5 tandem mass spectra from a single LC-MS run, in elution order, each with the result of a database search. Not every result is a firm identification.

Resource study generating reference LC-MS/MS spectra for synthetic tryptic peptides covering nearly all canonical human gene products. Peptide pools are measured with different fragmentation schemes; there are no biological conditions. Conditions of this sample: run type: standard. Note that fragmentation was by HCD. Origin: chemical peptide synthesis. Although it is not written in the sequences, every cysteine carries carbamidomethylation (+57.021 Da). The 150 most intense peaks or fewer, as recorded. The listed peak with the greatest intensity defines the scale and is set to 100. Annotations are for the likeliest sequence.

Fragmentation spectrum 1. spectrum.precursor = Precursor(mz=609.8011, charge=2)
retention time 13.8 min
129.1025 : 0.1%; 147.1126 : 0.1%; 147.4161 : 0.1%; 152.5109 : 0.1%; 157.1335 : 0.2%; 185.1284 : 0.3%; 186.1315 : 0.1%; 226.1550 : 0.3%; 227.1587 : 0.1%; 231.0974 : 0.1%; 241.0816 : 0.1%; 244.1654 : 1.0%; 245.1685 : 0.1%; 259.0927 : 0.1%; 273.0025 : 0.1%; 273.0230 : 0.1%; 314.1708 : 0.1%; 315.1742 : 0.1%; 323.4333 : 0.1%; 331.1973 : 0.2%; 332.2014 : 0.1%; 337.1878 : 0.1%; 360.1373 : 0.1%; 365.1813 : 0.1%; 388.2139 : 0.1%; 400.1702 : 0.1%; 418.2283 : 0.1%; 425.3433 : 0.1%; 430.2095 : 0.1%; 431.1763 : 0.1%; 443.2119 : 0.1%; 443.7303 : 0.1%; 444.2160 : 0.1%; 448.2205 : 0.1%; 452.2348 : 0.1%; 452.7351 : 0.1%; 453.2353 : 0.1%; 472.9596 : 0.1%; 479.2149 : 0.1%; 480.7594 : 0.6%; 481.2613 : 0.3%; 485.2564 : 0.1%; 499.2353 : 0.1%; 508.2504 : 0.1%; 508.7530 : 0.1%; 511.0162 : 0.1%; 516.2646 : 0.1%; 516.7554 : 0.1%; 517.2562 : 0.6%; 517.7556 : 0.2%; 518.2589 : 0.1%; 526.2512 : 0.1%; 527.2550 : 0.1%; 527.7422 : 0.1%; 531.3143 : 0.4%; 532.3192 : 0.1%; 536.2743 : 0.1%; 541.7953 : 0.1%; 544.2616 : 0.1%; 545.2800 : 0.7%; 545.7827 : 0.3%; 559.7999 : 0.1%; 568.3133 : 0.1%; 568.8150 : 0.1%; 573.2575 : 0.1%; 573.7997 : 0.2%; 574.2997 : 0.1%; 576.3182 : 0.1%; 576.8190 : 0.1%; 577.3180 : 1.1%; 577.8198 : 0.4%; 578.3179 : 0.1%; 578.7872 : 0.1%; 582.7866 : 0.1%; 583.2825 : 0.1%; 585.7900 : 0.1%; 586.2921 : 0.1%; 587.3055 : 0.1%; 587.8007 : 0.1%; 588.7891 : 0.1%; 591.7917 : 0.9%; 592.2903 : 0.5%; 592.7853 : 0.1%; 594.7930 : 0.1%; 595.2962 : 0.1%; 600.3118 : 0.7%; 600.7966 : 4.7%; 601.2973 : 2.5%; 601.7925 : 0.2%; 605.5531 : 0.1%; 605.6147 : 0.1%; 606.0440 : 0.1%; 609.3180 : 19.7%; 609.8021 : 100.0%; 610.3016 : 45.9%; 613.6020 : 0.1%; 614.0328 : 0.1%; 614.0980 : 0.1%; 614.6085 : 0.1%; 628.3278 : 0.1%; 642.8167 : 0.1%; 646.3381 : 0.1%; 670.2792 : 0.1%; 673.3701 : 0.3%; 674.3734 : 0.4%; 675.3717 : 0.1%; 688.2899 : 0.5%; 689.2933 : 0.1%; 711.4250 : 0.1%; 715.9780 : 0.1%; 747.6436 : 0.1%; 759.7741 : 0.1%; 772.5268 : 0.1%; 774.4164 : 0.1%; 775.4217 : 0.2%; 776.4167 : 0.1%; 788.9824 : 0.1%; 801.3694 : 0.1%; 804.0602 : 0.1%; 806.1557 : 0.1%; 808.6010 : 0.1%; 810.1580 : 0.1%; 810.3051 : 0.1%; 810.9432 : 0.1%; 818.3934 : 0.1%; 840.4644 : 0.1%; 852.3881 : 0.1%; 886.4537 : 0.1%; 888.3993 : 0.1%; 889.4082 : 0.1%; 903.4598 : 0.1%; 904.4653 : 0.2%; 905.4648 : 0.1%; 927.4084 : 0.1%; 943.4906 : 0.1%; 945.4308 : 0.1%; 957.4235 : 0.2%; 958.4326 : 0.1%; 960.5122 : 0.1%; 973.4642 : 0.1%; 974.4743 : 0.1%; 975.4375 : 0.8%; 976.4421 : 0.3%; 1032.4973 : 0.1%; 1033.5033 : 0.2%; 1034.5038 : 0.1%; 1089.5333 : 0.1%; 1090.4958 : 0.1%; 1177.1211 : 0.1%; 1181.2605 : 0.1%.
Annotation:
| m/z | ion |
|---|---|
| 147.1126 | y1 |
| 244.1654 | y2 |
| 331.1973 | y3 |
| 418.2283 | y4 |
| 531.3143 | y5 |
| 646.3381 | y6 |
| 960.5122 | y9 |
| 480.7594 | y9++ |
| 545.2800 | y10++ |
| 259.0927 | b2 |
| 573.2575 | b5 |
| 688.2899 | b6 |
| 801.3694 | b7 |
| 888.3993 | b8 |
| 975.4375 | b9 |
| 129.1025 | y1-H2O |
| 226.1550 | y2-H2O |
| 314.1708 | y3-NH3 |
| 628.3278 | y6-H2O |
| 886.4537 | y8-NH3 |
| 443.7303 | y8-NH3++ |
| 943.4906 | y9-NH3 |
| 536.2743 | y10-H2O++ |
| 241.0816 | b2-H2O |
| 670.2792 | b6-H2O |
| 957.4235 | b9-H2O |
| 479.2149 | b9-H2O++ |
| 527.7422 | b10-H2O++ |
| 231.0974 | a2 |
| 600.7966 | precursor-H2O++ |
| 609.8021 | precursor++ |
| 227.1587 | y2-H2O isotope |
| 245.1685 | y2 isotope |
| 315.1742 | y3-NH3 isotope |
| 332.2014 | y3 isotope |
| 481.2613 | y9++ isotope |
| 532.3192 | y5 isotope |
| 545.7827 | y10++ isotope |
| 601.2973 | precursor-H2O++ isotope |
| 610.3016 | precursor++ isotope |
| 689.2933 | b6 isotope |
| 889.4082 | b8 isotope |
| 958.4326 | b9-H2O isotope |
| 976.4421 | b9 isotope |
Top hit: EEGTRDISSPK (near certain, 99%)
Share of listed intensity explained: 84%
Cleavages seen: 8 of 10

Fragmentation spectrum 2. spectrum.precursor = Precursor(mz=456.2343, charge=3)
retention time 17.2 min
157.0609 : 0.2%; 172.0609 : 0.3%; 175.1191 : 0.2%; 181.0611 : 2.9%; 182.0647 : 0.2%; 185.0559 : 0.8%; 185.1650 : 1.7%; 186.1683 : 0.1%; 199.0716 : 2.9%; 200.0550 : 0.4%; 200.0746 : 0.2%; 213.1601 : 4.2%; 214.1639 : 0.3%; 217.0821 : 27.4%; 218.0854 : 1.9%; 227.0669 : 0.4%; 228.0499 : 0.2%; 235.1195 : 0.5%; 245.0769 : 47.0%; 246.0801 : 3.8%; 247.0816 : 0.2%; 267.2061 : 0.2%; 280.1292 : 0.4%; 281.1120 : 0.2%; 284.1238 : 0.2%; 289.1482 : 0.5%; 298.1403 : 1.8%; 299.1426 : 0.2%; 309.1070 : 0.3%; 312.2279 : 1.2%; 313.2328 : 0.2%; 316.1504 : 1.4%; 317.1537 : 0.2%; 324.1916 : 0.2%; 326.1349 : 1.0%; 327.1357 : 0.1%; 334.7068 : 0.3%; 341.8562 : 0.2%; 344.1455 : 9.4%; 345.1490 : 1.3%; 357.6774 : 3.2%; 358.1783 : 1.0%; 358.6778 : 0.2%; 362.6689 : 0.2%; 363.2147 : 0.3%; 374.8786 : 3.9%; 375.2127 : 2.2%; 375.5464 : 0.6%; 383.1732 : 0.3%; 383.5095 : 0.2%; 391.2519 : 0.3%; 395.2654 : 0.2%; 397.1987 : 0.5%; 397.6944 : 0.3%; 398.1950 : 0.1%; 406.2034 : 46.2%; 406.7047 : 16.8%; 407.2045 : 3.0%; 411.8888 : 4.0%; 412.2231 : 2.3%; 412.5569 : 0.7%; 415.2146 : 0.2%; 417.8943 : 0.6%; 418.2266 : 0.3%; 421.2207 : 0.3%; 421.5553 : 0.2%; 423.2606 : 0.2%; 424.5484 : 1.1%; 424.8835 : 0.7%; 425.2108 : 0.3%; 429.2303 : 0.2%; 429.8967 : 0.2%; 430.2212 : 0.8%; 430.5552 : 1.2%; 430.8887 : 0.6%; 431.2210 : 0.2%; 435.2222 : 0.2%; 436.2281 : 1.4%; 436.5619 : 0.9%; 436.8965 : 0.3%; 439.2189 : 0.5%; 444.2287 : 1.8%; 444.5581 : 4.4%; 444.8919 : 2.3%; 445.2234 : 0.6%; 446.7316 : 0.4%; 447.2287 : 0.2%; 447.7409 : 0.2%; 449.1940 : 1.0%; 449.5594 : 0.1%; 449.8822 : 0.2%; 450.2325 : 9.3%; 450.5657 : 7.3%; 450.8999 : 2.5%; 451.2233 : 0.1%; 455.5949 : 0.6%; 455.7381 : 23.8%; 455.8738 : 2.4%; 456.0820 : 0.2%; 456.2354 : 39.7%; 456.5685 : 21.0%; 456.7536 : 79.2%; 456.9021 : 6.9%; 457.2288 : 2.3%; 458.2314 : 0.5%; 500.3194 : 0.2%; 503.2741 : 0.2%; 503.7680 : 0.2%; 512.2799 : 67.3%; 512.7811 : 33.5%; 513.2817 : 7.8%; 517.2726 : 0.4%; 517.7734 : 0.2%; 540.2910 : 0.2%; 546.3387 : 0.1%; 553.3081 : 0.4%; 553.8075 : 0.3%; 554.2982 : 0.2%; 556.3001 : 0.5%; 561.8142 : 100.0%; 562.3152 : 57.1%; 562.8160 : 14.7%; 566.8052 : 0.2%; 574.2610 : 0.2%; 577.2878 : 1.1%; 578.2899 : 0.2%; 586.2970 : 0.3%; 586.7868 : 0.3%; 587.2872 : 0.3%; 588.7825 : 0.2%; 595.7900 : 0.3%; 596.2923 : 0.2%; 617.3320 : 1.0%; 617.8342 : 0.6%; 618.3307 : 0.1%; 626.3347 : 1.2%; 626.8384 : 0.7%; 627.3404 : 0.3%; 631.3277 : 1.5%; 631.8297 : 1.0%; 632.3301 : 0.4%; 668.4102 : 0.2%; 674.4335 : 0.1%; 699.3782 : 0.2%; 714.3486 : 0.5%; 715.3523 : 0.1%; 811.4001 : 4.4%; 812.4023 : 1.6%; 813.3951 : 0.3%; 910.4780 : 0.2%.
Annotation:
| m/z | ion |
|---|---|
| 175.1191 | y1 |
| 449.1940 | y3 |
| 577.2878 | y4 |
| 289.1482 | y4++ |
| 714.3486 | y5 |
| 357.6774 | y5++ |
| 811.4001 | y6 |
| 406.2034 | y6++ |
| 512.2799 | y8++ |
| 341.8562 | y8+++ |
| 561.8142 | y9++ |
| 374.8786 | y9+++ |
| 626.3347 | y10++ |
| 417.8943 | y10+++ |
| 245.0769 | b2 |
| 344.1455 | b3 |
| 556.3001 | b5 |
| 397.6944 | y6-NH3++ |
| 503.7680 | y8-NH3++ |
| 617.3320 | y10-H2O++ |
| 227.0669 | b2-H2O |
| 326.1349 | b3-H2O |
| 439.2189 | b4-H2O |
| 217.0821 | a2 |
| 316.1504 | a3 |
| 450.2325 | precursor-H2O+++ |
| 456.2354 | precursor+++ |
| 185.1650 | VL-CO internal |
| 213.1601 | VL internal |
| 235.1195 | PH internal |
| 312.2279 | VLV internal |
| 363.2147 | PHK internal |
| 186.1683 | VL-CO internal isotope |
| 214.1639 | VL internal isotope |
| 218.0854 | a2 isotope |
| 246.0801 | b2 isotope |
| 247.0816 | b2 2nd isotope |
| 313.2328 | VLV internal isotope |
| 317.1537 | a3 isotope |
| 327.1357 | b3-H2O isotope |
| 345.1490 | b3 isotope |
| 358.1783 | y5++ isotope |
| 358.6778 | y5++ 2nd isotope |
| 375.2127 | y9+++ isotope |
| 375.5464 | y9+++ 2nd isotope |
| 398.1950 | y6-NH3++ isotope |
| 406.7047 | y6++ isotope |
| 407.2045 | y6++ 2nd isotope |
| 418.2266 | y10+++ isotope |
| 450.5657 | precursor-H2O+++ isotope |
| 450.8999 | precursor-H2O+++ 2nd isotope |
| 456.5685 | precursor+++ isotope |
| 456.9021 | precursor+++ 2nd isotope |
| 512.7811 | y8++ isotope |
| 513.2817 | y8++ 2nd isotope |
| 562.3152 | y9++ isotope |
| 562.8160 | y9++ 2nd isotope |
| 578.2899 | y4 isotope |
| 617.8342 | y10-H2O++ isotope |
| 618.3307 | y10-H2O++ 2nd isotope |
| 626.8384 | y10++ isotope |
| 627.3404 | y10++ 2nd isotope |
| 715.3523 | y5 isotope |
| 812.4023 | y6 isotope |
Top hit: DEVLVPHKNCR (near certain, 99%)
Share of listed intensity explained: 78%
Cleavages seen: 8 of 10

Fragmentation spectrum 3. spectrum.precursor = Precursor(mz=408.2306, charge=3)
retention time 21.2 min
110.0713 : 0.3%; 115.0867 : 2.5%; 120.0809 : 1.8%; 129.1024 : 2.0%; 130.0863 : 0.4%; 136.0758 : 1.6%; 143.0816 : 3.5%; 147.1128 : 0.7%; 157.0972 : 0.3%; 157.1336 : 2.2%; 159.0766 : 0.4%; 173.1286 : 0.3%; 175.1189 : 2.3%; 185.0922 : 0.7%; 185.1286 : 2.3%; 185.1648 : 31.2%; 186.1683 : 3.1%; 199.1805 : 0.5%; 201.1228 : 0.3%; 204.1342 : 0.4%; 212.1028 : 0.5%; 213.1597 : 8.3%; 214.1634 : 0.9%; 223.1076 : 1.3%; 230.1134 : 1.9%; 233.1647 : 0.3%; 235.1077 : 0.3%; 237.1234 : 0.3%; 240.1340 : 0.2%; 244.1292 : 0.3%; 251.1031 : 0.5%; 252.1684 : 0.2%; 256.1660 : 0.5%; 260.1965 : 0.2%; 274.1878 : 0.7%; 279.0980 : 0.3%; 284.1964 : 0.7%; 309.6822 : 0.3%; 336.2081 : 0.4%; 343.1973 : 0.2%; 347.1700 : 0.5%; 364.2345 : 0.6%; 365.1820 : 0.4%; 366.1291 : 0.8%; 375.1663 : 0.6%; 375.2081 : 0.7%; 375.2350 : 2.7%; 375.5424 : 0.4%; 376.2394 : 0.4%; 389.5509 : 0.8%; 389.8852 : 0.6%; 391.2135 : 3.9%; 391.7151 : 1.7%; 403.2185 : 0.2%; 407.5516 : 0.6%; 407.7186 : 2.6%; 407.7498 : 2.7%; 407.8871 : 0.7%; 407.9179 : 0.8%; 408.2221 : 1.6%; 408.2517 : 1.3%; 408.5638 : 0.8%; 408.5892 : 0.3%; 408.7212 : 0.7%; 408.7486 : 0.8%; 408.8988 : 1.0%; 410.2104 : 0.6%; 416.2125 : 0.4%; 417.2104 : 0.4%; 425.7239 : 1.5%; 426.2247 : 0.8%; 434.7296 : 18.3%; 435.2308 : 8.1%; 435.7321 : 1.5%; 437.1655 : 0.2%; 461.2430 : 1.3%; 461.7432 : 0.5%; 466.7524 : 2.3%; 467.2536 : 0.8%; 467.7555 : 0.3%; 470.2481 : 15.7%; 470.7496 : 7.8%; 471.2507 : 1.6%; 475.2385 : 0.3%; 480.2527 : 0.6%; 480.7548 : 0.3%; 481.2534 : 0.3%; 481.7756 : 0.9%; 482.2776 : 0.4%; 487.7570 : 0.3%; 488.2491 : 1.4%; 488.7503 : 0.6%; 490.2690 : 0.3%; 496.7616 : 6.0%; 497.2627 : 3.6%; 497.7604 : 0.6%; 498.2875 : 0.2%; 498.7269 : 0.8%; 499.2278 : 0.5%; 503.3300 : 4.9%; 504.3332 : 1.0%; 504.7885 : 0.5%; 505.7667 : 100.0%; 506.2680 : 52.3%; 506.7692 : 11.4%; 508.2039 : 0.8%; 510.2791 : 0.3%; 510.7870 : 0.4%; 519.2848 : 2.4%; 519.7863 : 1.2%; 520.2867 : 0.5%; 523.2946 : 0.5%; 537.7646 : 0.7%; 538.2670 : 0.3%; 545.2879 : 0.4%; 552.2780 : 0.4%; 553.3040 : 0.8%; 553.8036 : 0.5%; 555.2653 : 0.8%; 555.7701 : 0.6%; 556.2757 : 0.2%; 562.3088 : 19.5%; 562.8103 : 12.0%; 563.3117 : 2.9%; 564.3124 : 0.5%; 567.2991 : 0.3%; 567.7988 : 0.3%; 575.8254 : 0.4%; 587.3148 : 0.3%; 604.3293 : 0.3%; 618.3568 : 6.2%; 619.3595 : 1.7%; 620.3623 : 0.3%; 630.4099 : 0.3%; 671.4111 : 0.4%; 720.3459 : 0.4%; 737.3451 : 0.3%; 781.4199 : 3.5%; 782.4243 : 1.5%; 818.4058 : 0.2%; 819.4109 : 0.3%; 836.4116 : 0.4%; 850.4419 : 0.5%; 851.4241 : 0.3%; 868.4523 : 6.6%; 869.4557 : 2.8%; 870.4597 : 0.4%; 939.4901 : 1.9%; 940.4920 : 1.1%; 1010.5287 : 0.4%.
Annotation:
| m/z | ion |
|---|---|
| 175.1189 | y1 |
| 274.1878 | y2 |
| 375.2350 | y3 |
| 503.3300 | y4 |
| 252.1684 | y4++ |
| 618.3568 | y5 |
| 309.6822 | y5++ |
| 781.4199 | y6 |
| 391.2135 | y6++ |
| 868.4523 | y7 |
| 434.7296 | y7++ |
| 939.4901 | y8 |
| 470.2481 | y8++ |
| 1010.5287 | y9 |
| 505.7667 | y9++ |
| 562.3088 | y10++ |
| 375.2081 | y10+++ |
| 213.1597 | b2 |
| 284.1964 | b3 |
| 850.4419 | y7-H2O |
| 851.4241 | y7-NH3 |
| 425.7239 | y7-H2O++ |
| 461.2430 | y8-H2O++ |
| 496.7616 | y9-H2O++ |
| 553.3040 | y10-H2O++ |
| 587.3148 | b6-H2O |
| 416.2125 | b8-NH3++ |
| 185.1648 | a2 |
| 115.0867 | AA-CO internal |
| 143.0816 | AA internal |
| 157.1336 | IA-CO internal |
| 159.0766 | AS internal |
| 173.1286 | TV-CO internal |
| 185.1286 | IA internal |
| 201.1228 | TV internal |
| 212.1028 | AAS-H2O internal |
| 223.1076 | SY-CO internal |
| 230.1134 | AAS internal |
| 244.1292 | DK internal |
| 251.1031 | SY internal |
| 256.1660 | IAA internal |
| 279.0980 | YD internal |
| 343.1973 | IAAS internal |
| 366.1291 | SYD internal |
| 437.1655 | ASYD internal |
| 136.0758 | imm. Y |
| 186.1683 | a2 isotope |
| 214.1634 | b2 isotope |
| 375.5424 | y10+++ isotope |
| 376.2394 | y3 isotope |
| 391.7151 | y6++ isotope |
| 426.2247 | y7-H2O++ isotope |
| 435.2308 | y7++ isotope |
| 435.7321 | y7++ 2nd isotope |
| 461.7432 | y8-H2O++ isotope |
| 470.7496 | y8++ isotope |
| 471.2507 | y8++ 2nd isotope |
| 497.2627 | y9-H2O++ isotope |
| 497.7604 | y9-H2O++ 2nd isotope |
| 504.3332 | y4 isotope |
| 506.2680 | y9++ isotope |
| 506.7692 | y9++ 2nd isotope |
| 553.8036 | y10-H2O++ isotope |
| 562.8103 | y10++ isotope |
| 563.3117 | y10++ 2nd isotope |
| 619.3595 | y5 isotope |
| 620.3623 | y5 2nd isotope |
| 782.4243 | y6 isotope |
| 869.4557 | y7 isotope |
| 870.4597 | y7 2nd isotope |
| 940.4920 | y8 isotope |
Top hit: VIAASYDKTVR (near certain, 99%)
Share of listed intensity explained: 88%
Cleavages seen: 10 of 10

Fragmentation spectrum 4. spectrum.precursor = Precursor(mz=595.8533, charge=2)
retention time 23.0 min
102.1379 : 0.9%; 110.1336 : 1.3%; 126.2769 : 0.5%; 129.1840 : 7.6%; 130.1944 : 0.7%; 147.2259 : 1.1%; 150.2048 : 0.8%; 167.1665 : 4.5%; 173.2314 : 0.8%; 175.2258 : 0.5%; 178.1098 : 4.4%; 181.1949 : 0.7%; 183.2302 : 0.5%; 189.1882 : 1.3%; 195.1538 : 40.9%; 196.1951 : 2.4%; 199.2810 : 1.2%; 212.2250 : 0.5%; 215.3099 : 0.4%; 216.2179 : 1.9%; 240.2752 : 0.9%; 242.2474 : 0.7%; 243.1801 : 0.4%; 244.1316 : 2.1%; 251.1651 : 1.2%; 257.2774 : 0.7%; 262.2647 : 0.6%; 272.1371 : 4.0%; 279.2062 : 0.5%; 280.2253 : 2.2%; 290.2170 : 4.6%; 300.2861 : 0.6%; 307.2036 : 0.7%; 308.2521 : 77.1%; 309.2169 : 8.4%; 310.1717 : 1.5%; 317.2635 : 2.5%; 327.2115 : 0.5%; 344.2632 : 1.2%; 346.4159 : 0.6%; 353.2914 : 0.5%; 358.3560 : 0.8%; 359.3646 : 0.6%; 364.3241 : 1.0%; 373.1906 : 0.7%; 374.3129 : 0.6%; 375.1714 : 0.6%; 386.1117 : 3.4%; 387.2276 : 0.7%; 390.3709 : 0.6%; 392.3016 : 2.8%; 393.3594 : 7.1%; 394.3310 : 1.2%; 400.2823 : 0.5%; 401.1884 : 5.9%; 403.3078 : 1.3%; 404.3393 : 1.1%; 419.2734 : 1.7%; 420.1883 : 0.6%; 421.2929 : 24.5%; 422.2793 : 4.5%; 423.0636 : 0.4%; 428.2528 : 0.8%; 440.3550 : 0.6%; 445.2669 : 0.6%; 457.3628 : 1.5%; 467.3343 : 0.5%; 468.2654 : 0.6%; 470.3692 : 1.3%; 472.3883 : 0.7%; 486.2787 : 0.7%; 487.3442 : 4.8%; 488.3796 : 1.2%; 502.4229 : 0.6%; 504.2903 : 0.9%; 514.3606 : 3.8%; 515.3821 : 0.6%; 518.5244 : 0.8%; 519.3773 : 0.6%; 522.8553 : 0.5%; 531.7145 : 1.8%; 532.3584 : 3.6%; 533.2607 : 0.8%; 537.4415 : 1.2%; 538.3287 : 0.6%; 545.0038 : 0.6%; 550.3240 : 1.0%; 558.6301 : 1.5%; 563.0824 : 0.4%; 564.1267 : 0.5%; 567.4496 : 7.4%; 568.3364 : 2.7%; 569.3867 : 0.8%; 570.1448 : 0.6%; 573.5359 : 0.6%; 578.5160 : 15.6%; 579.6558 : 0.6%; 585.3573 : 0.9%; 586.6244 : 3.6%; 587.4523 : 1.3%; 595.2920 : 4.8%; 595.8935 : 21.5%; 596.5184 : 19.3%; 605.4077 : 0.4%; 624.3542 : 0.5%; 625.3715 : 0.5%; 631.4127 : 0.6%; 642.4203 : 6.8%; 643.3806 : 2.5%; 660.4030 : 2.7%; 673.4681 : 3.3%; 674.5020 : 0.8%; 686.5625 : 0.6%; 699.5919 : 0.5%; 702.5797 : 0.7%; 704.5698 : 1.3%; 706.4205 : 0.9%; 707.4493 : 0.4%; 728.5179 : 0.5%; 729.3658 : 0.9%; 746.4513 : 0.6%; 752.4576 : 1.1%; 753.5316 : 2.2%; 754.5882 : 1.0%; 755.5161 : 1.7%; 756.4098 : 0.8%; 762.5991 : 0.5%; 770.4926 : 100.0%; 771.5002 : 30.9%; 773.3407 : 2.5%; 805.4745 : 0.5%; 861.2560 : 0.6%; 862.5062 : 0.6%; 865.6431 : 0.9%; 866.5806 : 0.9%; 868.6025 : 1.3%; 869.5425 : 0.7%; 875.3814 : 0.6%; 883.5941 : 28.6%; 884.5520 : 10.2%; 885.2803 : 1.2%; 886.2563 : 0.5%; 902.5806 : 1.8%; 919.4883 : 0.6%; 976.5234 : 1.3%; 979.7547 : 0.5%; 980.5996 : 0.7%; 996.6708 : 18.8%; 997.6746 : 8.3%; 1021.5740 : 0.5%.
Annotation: nothing assigned
Top hit: GHLLPSVPRSK (toss-up, 60%)

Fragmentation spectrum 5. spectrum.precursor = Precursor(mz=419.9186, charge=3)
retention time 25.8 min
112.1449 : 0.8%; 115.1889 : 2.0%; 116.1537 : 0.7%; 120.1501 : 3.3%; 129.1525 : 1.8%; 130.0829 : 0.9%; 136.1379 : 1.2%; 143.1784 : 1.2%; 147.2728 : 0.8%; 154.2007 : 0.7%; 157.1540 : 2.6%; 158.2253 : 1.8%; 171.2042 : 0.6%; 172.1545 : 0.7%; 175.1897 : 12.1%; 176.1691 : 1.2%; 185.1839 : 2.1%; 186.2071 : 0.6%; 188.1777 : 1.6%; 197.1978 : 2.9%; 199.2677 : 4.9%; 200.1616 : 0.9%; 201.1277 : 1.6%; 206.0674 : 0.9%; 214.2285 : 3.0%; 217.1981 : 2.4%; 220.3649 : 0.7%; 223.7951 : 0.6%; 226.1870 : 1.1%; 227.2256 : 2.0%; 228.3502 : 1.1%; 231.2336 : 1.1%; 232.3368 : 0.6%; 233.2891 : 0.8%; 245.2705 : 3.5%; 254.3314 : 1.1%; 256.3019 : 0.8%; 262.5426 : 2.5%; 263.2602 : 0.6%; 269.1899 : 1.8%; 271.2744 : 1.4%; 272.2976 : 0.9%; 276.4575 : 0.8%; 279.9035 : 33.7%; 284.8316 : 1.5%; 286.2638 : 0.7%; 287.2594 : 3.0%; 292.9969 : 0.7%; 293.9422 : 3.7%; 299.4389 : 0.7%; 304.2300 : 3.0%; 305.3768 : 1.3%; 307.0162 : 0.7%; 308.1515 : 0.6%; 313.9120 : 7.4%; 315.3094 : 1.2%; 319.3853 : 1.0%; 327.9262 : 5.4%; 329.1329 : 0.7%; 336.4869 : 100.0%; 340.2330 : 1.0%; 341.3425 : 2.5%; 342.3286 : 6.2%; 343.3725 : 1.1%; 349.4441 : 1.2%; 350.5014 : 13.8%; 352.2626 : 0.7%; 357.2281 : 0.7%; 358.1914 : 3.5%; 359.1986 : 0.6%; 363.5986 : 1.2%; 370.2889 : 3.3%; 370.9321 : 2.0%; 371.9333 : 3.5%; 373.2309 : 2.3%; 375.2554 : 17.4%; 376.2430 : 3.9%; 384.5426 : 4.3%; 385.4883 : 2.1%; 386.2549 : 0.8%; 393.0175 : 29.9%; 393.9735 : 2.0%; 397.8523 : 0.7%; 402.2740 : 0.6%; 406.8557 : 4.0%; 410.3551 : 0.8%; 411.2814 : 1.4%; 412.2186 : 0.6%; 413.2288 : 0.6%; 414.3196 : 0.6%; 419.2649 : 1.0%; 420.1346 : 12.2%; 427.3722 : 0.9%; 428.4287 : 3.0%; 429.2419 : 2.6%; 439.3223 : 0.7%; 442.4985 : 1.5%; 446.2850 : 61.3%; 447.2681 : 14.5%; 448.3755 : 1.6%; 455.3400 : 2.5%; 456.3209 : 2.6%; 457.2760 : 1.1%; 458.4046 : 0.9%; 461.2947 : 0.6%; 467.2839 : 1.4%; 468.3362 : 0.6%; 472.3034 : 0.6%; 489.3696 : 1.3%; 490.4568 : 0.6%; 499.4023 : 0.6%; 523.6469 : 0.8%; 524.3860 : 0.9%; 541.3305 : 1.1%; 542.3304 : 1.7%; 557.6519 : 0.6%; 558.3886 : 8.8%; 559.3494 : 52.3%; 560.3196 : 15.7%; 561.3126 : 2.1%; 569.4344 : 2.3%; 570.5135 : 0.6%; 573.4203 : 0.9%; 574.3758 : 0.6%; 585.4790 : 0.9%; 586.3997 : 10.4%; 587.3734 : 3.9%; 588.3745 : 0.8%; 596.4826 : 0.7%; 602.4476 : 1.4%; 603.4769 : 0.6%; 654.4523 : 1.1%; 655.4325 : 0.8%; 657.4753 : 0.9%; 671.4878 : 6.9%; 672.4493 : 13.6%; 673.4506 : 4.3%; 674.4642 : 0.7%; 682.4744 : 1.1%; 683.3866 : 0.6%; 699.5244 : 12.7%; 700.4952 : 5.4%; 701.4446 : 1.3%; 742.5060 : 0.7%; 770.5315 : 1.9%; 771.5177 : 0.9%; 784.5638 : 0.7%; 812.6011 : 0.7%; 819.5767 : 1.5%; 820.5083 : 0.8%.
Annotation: nothing assigned
Top hit: GRKPFLLAAER (toss-up, 60%)